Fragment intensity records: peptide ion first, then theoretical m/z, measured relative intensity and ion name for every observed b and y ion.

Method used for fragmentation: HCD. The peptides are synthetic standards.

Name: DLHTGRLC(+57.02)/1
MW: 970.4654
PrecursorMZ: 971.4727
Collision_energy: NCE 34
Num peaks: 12
179.048 4 y1+
292.133 5 y2+
366.177 45 b3+
448.234 3 y3+
467.225 19 b4+
505.255 7 y4+
524.246 6 b5+
606.303 10 y5+
680.347 47 b6+
743.362 9 y6+
793.432 17 b7+
856.446 100 y7+

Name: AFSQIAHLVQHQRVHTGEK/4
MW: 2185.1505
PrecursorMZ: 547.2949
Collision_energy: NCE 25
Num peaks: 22
147.113 3 y1+
219.113 11 b2+
306.145 1 b3+
484.272 1 b9++
523.618 3 y13+++
539.299 1 b14+++
547.287 72 b5+
547.297 72 y14+++
584.985 8 b15+++
584.992 8 y15+++
610.318 1 y10++
618.325 1 b6+
627.678 3 y16+++
656.689 100 y17+++
659.852 3 y11++
680.689 2 b18+++
705.712 15 y18+++
716.394 2 y12++
784.924 4 y13++
820.442 3 y14++
876.974 3 b15++
876.984 3 y15++

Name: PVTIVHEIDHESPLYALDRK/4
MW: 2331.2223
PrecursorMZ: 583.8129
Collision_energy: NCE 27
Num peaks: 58
147.113 3 y1+
152.111 9 y2++
197.128 34 b2+
209.624 1 y3++
266.166 3 y4++
298.176 9 b3+
301.685 11 y5++
303.214 9 y2+
324.197 6 b6++
381.205 1 b10+++
383.216 15 y6++
388.719 7 b7++
411.260 4 b4+
418.241 13 y3+
424.219 6 b11+++
443.570 4 y11+++
445.261 1 b8++
453.230 17 b12+++
481.912 2 y12+++
485.581 19 b13+++
488.285 22 y8++
502.774 4 b9++
510.329 3 b5+
519.607 3 y13+++
523.275 7 b14+++
531.325 24 y4+
531.801 8 y9++
571.304 5 b10++
577.630 6 b15+++
596.322 4 y10++
601.309 3 b16+++
602.362 34 y5+
608.308 14 y15+++
635.825 8 b11++
641.330 16 y16+++
664.852 9 y11++
677.346 2 b18+++
679.025 11 y17+++
679.341 34 b12++
712.708 100 y18+++
722.365 7 y12++
727.867 4 b13++
729.380 3 b19+++
745.730 20 y19+++
765.425 25 y6+
776.430 3 b7+
778.907 5 y13++
784.409 27 b14++
843.428 6 y14++
865.941 6 b15++
878.509 3 y7+
901.460 4 b16++
911.958 3 y15++
961.492 2 y16++
975.562 6 y8+
1004.541 2 b9+
1015.515 2 b18++
1062.594 2 y9+

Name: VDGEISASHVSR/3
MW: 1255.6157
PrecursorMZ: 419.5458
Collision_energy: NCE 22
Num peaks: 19
175.119 1 y1+
215.103 26 b2+
249.643 1 y4++
262.151 4 y2+
272.124 2 b3+
293.159 3 y5++
328.677 3 y6++
361.219 4 y3+
372.193 23 y7++
401.167 3 b4+
428.735 37 y8++
493.257 4 y9++
498.278 5 y4+
521.767 90 y10++
579.281 100 y11++
585.310 12 y5+
656.347 11 y6+
743.379 33 y7+
856.464 9 y8+

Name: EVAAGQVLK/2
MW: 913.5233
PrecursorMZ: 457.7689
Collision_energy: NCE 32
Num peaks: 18
147.113 20 y1+
229.118 20 b2+
244.166 1 y4++
260.197 26 y2+
272.676 1 y5++
300.155 4 b3+
308.195 4 y6++
343.713 2 y7++
359.265 19 y3+
371.193 1 b4+
393.248 1 y8++
487.324 5 y4+
544.345 96 y5+
556.273 1 b6+
615.382 71 y6+
655.341 1 b7+
686.420 100 y7+
785.488 3 y8+